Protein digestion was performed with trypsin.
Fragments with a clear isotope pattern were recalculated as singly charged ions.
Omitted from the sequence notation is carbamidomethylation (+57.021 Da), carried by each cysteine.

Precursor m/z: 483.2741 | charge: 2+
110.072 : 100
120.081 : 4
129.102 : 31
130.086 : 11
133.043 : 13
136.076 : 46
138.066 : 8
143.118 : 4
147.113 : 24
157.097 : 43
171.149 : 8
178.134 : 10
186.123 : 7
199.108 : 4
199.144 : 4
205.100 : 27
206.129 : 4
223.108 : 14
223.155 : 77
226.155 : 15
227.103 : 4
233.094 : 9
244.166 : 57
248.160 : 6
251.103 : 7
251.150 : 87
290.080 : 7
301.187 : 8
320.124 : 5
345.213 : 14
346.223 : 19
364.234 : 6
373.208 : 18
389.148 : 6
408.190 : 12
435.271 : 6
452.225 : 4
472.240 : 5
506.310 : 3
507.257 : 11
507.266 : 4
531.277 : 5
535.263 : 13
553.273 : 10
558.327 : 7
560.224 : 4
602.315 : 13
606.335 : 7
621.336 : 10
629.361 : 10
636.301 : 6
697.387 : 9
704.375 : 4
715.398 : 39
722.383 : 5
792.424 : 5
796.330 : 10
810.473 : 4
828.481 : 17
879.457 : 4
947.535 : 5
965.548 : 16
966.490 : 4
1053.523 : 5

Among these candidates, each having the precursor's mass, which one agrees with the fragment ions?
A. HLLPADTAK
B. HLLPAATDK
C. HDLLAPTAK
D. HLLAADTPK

The answer is D. b and y ions with a match: 6 for A, 6 for B, 2 for C and 13 for D.

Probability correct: 99%
Peak annotations: 110.072 is imm H; 129.102 is y1-H2O; 130.086 is y1-NH3; 147.113 is y1; 199.108 is int TP; 223.155 is a2; 226.155 is y2-H2O; 244.166 is y2; 251.150 is b2; 345.213 is y3; 346.223 is b3-H2O; 364.234 is b3; 435.271 is b4; 506.310 is b5; 531.277 is y5; 602.315 is y6; 621.336 is b6; 697.387 is y7-H2O; 704.375 is b7-H2O; 715.398 is y7; 722.383 is b7; 810.473 is y8-H2O; 828.481 is y8; 965.548 is precursor